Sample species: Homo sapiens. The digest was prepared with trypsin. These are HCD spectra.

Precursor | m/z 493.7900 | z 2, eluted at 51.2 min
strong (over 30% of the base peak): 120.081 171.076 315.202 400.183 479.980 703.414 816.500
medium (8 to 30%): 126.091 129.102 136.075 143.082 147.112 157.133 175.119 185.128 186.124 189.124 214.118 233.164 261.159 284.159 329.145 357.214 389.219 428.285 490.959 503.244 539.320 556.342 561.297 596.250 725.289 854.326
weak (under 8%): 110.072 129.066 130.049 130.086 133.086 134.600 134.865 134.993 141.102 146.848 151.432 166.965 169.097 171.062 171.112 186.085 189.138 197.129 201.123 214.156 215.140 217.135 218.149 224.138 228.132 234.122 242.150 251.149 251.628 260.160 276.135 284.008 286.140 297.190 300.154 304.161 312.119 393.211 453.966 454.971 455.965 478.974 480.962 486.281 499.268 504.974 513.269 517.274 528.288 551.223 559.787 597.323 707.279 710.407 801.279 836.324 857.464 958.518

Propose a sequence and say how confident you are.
{"[Acetyl]-QLFQLPAK": "99%"}

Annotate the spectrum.
171.076 b(1), 315.202 y(3), 703.414 y(6), 816.500 y(7), 120.081 immonium F, 389.219 int(LFQ), 143.082 a(1), 556.342 y(5), 428.285 y(4), 129.102 y(1)-18, 284.159 b(2), 147.112 y(1), 233.164 int(LF-28), 539.320 y(5)-17, 261.159 int(LF), 276.135 int(FQ), 169.097 int(PA), 297.190 y(3)-18, 130.086 y(1)-17, 214.156 int(QL-28), 141.102 int(PA-28), 218.149 y(2), 242.150 int(QL), 201.123 y(2)-17

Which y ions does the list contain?
y1, y2, y3, y4, y5, y6 and y7.

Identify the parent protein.
Mortality factor 4-like protein 2 (MORF4L2, Q15014), residues 145 to 152.